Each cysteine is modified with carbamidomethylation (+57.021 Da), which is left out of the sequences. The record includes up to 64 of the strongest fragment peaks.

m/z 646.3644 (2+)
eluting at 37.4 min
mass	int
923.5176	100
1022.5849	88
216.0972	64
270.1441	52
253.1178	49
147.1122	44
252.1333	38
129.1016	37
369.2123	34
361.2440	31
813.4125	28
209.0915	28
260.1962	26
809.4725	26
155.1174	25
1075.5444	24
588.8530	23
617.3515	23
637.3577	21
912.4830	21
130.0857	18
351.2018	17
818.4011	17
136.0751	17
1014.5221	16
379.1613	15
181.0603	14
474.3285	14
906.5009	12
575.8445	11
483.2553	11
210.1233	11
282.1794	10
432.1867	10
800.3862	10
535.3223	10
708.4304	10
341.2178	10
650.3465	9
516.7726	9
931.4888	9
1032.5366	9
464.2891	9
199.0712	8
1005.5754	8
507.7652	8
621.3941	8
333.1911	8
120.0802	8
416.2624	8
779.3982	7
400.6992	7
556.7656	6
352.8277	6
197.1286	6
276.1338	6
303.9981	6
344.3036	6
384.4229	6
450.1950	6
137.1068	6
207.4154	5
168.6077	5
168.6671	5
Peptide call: (+26)-DKVNTSFITLK
Assignment confidence: probable
Mods: an acetaldehyde adduct on the N-terminus | Intensity explained: 68% | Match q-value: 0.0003 | Observed mass: 1290.714 Da | Stretches of unproven order: none
Identified fragments:
y8+ 923.5176
y9+ 1022.5849
internal NT 216.0972
b2+ 270.1441
b2-NH3+ 253.1178
y1+ 147.1122
b2-H2O+ 252.1333
y1-H2O+ 129.1016
b3+ 369.2123
y3+ 361.2440
y2+ 260.1962
y7+ 809.4725
prec-H2O++ 637.3577
y1-NH3+ 130.0857
b3-H2O+ 351.2018
b7+ 818.4011
b9-H2O+ 1014.5221
y4+ 474.3285
y8-NH3+ 906.5009
y10++ 575.8445
b4+ 483.2553
b7-H2O+ 800.3862
y6+ 708.4304
a3+ 341.2178
b9++ 516.7726
b8+ 931.4888
b9+ 1032.5366
b9-H2O++ 507.7652
y5+ 621.3941
immonium F 120.0802
b7-H2O++ 400.6992
internal NTSF 450.1950

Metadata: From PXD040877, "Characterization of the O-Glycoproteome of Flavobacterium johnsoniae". Biological source: Flavobacterium johnsoniae UW101. Sample conditions: strain: UW101; extract: SDS-PAGE gel bands, trypsin digest. Protease used: trypsin. Measurements were performed with Orbitrap Fusion Lumos as the instrument.